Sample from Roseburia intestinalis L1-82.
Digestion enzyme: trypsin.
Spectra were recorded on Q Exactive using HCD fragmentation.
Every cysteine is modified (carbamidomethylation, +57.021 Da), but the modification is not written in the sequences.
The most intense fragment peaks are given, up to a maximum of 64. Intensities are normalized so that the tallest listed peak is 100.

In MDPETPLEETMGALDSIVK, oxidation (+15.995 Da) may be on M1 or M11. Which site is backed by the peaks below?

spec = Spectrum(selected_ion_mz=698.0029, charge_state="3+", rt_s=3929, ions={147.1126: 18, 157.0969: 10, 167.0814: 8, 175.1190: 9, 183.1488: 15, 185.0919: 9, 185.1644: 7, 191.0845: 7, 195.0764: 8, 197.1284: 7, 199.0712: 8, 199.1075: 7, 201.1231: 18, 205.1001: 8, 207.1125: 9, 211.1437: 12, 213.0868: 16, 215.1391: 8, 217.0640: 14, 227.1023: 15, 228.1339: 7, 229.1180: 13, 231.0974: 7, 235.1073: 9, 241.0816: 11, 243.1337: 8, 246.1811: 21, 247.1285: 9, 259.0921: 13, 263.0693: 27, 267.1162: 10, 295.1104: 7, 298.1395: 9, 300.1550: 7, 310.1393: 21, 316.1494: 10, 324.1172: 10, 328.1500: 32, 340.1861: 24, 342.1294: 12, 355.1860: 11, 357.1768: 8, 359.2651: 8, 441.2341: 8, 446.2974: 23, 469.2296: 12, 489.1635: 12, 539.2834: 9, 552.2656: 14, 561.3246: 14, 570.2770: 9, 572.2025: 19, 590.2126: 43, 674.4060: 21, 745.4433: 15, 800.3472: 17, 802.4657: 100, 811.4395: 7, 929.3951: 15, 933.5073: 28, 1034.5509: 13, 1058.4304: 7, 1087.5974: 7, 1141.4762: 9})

Judged by b2 at 263.0693, b5 at 590.2126 and y9 at 933.5073, the fit is to M1 and not to M11. The site is M1, and the peptide is written M[+15.9949]DPETPLEETMGALDSIVK.

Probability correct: 0.99
Interpreted peaks: y1 (147.1126), int(PL-CO) (183.1488), int(DP-CO) (185.0919), b2-CH4SO (199.0712), int(TP) (199.1075), int(SI) (201.1231), int(PL) (211.1437), int(DP) (213.0868), y4-NH3^2 (215.1391), int(PE) (227.1023), int(LD) (229.1180), int(ET) (231.0974), int(EE-H2O) (241.0816), int(LE) (243.1337), y2 (246.1811), int(EE) (259.0921), b2 (263.0693), int(LDS-H2O) (298.1395), int(ALD) (300.1550), int(PET-H2O) (310.1393), int(LDS) (316.1494), int(DPE-H2O) (324.1172), int(PET) (328.1500), int(PLE) (340.1861), int(DPE) (342.1294), int(GALD) (357.1768), y3 (359.2651), int(ETPL) (441.2341), y4 (446.2974), int(PLEE) (469.2296), b4 (489.1635), y5 (561.3246), int(PLEET) (570.2770), b5-H2O (572.2025), b5 (590.2126), y6 (674.4060), y7 (745.4433), b7 (800.3472), y8 (802.4657), b8 (929.3951), y9 (933.5073), y10 (1034.5509), b9 (1058.4304), b10-H2O (1141.4762)